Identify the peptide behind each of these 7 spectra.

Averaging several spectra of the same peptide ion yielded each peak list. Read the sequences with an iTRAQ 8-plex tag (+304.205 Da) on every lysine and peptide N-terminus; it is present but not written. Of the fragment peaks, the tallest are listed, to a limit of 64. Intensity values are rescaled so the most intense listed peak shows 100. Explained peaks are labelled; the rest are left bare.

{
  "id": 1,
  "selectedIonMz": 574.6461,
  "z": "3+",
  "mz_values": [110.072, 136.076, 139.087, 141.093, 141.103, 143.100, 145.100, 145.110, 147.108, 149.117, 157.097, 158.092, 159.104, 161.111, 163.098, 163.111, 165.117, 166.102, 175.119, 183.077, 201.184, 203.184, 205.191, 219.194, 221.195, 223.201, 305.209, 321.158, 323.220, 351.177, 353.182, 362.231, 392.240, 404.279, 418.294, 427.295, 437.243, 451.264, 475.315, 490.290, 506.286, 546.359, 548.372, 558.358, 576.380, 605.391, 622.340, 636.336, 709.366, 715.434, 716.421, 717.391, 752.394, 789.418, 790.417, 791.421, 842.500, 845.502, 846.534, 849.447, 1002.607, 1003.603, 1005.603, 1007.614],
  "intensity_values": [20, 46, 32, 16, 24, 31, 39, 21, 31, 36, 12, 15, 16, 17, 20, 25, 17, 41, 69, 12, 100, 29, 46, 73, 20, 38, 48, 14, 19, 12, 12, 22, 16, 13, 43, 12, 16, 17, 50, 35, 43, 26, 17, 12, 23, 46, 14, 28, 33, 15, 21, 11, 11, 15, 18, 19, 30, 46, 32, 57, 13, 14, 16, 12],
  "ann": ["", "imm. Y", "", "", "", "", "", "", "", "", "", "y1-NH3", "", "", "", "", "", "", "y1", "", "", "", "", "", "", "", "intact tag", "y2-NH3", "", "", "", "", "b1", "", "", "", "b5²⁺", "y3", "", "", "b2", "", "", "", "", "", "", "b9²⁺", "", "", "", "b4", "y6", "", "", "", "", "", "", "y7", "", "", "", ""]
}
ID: SNPNRPATEIYR
Assignment confidence: 99%
Molecular formula: C67[13C]7H120N23[15N]O23
Calculated monoisotopic mass: 1720.9163 Da

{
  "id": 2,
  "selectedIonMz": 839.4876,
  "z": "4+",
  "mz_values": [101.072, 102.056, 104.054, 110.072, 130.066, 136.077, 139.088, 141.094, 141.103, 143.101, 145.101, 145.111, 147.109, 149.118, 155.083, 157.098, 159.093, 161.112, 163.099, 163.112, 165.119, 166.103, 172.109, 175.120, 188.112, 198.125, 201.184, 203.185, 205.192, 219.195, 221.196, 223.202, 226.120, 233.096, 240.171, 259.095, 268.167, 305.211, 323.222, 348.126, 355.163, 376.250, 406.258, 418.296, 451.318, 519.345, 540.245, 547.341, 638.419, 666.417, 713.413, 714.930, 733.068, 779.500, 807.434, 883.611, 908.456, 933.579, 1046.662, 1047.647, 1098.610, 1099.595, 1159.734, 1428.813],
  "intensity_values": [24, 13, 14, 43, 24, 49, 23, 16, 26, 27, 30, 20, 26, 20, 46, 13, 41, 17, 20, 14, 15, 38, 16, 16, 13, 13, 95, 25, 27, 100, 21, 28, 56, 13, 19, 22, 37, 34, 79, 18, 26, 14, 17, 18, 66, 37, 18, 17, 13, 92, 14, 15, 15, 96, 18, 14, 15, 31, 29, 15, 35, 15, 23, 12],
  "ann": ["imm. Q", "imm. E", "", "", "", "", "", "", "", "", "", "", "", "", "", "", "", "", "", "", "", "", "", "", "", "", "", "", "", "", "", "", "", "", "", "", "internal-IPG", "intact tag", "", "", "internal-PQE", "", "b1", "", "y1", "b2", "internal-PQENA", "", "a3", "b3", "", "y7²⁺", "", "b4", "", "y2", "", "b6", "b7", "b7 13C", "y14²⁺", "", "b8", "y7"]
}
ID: TLFIPGLLPQENAEVTVTEDKK
Assignment confidence: 90%
Molecular formula: C131[13C]21H252N35[15N]3O45
Calculated monoisotopic mass: 3353.9214 Da

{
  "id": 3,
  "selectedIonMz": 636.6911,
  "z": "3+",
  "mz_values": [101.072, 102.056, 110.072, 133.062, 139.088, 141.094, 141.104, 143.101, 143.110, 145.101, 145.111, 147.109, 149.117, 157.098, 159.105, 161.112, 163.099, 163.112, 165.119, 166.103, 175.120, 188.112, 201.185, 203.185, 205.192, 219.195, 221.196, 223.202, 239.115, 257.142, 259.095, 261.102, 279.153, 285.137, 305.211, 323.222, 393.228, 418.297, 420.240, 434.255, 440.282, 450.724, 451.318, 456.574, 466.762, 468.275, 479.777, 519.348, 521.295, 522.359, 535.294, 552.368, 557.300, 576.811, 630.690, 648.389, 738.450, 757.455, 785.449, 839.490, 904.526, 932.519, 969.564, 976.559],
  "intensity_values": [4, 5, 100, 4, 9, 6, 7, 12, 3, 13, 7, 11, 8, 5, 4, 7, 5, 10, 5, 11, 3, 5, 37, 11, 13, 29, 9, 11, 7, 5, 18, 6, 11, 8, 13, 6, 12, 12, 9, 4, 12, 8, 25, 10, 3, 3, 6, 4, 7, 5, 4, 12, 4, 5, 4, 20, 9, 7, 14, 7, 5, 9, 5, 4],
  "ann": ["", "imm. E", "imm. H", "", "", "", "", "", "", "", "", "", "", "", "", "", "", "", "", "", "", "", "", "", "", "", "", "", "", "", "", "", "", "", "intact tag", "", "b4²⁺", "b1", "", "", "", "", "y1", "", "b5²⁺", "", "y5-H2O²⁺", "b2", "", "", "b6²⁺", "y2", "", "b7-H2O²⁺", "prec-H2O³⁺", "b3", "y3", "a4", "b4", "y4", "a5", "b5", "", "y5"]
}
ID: LTEHFHTWTK
Assignment confidence: 99%
Molecular formula: C75[13C]14H134N22[15N]2O22
Calculated monoisotopic mass: 1907.0515 Da

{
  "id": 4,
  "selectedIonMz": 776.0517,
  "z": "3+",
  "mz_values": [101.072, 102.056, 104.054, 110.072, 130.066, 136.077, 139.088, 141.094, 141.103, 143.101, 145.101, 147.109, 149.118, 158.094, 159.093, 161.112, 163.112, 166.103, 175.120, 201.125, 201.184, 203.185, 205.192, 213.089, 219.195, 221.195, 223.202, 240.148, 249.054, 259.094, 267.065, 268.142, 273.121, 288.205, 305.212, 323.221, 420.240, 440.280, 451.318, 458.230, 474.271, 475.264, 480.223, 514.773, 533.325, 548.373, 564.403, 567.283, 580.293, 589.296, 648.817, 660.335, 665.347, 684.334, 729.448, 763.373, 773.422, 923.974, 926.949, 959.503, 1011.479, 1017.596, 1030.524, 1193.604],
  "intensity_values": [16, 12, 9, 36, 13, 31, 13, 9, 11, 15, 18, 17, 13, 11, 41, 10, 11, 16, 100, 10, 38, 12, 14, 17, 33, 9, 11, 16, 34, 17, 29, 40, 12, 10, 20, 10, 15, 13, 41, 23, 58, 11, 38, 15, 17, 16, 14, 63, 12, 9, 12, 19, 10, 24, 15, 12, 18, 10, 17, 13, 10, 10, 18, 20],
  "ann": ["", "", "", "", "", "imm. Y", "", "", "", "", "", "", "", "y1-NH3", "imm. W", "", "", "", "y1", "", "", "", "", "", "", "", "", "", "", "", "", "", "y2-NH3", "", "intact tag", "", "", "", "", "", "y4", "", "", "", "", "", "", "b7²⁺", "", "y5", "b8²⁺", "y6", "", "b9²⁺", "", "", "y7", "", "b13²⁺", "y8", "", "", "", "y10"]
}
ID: Q[Gln->pyro-Glu]RPDAYDYAWLADALDR
Assignment confidence: 99%
Molecular formula: C98[13C]7H152N27[15N]O32
Calculated monoisotopic mass: 2325.1333 Da

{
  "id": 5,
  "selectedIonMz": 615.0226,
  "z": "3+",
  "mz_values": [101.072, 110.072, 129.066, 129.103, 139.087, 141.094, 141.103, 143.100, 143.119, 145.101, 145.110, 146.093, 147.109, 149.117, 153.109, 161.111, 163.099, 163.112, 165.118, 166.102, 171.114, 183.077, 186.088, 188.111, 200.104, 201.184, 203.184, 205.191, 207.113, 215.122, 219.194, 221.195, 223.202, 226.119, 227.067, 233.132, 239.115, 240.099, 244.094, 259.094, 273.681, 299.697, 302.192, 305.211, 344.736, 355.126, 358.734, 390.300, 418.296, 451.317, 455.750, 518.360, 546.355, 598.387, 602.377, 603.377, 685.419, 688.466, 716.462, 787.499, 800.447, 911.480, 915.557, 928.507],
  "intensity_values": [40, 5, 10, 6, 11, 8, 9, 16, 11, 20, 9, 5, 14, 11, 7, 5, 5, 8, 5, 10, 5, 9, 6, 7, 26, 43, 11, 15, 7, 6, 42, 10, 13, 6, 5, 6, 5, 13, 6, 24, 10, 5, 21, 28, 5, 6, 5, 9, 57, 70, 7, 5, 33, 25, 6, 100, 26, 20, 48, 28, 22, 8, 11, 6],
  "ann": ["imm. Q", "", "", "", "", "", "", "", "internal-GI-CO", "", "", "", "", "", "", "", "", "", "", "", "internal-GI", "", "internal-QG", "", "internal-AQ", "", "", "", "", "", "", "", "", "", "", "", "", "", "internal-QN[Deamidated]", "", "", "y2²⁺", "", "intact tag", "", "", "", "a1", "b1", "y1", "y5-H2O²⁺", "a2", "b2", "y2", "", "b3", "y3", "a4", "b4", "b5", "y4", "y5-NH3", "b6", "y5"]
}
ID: LQGIAQQN[Deamidated]SFK
Assignment confidence: 99%
Molecular formula: C68[13C]14H135N21[15N]2O24
Calculated monoisotopic mass: 1842.0461 Da

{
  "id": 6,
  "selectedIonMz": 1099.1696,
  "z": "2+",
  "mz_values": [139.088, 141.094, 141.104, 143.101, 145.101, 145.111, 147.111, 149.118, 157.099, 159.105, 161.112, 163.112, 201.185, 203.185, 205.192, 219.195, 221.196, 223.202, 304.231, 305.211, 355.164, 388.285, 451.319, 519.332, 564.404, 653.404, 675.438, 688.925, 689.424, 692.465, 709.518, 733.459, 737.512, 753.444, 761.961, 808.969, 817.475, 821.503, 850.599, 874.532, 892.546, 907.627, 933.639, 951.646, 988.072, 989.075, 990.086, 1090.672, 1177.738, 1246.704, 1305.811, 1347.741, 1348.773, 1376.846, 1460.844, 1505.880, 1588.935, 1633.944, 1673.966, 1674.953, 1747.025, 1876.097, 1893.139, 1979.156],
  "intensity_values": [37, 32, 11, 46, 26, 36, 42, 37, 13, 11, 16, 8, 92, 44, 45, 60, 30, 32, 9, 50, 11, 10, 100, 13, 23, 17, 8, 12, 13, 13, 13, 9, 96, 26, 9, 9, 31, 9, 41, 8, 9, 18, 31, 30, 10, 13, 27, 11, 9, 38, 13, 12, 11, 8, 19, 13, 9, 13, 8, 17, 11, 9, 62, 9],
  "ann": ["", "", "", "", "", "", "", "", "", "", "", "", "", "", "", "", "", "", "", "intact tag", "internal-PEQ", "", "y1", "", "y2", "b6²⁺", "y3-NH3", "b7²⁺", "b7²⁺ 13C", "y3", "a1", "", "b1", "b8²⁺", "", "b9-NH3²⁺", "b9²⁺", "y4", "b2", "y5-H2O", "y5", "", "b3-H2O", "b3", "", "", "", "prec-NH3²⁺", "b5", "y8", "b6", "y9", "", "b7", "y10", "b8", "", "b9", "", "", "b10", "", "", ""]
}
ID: KLTPEQAEQIK
Assignment confidence: 99%
Molecular formula: C77[13C]21H169N24[15N]3O28
Calculated monoisotopic mass: 2196.3246 Da

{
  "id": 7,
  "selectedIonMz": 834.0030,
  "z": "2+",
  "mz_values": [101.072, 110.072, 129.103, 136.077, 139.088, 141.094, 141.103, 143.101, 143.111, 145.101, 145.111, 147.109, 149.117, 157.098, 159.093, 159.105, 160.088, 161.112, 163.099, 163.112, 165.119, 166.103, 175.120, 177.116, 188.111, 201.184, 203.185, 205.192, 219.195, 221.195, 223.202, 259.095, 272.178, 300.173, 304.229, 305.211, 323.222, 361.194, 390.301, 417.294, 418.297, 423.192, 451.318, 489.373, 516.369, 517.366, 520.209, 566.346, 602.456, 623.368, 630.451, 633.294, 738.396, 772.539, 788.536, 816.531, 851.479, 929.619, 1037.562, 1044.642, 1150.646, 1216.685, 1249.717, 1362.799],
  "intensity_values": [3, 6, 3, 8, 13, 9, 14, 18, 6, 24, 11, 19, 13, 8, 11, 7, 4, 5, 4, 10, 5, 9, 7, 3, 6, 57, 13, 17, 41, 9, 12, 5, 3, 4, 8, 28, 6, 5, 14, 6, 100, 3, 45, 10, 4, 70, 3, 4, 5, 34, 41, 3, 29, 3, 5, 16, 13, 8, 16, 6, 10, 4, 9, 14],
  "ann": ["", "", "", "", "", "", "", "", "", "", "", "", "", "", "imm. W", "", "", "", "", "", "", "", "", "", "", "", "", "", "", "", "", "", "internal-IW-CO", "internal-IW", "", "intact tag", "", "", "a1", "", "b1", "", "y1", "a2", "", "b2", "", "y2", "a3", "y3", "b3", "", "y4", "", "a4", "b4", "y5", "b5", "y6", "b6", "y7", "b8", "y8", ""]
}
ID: LVIWIN[Deamidated]GDK
Assignment confidence: 99%
Molecular formula: C64[13C]14H127N17[15N]2O20
Calculated monoisotopic mass: 1665.9915 Da

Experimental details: Sampled organism(s): Escherichia coli. The method of fragmentation was HCD.